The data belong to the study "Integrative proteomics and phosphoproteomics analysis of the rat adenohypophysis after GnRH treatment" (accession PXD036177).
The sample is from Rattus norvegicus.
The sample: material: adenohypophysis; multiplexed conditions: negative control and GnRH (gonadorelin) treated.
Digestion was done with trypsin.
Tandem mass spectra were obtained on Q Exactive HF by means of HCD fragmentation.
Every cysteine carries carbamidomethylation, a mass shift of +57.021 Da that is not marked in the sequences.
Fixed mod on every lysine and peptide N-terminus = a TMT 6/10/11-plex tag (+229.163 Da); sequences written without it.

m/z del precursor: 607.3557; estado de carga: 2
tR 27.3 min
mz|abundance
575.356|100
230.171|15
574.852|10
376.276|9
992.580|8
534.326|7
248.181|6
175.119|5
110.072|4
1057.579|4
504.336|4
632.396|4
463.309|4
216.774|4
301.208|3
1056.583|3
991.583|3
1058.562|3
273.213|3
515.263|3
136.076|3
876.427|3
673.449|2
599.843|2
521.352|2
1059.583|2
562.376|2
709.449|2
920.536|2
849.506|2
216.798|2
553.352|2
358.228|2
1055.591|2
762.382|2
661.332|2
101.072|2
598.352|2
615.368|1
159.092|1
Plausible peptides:
#1 AGM[Oxidation]FVSK - good
Modifications: oxidation on M3
Backbone bonds with an ion: 6 of 6
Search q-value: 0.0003
Protein: Methionine--tRNA ligase, cytoplasmic (Mars1, D3Z941)
Protein's organism: Rattus norvegicus
Neutral mass: 1212.697 Da
Stretches of unproven order: none
Labelled peaks: 575.356 [precursor-CH4SO++], 230.171 [tag ion], 376.276 [y1], 463.309 [y2], 301.208 [b1], 273.213 [a1], 562.376 [y3], 709.449 [y4], 849.506 [y6-CH4SO], 358.228 [b2], 598.352 [precursor-H2O++]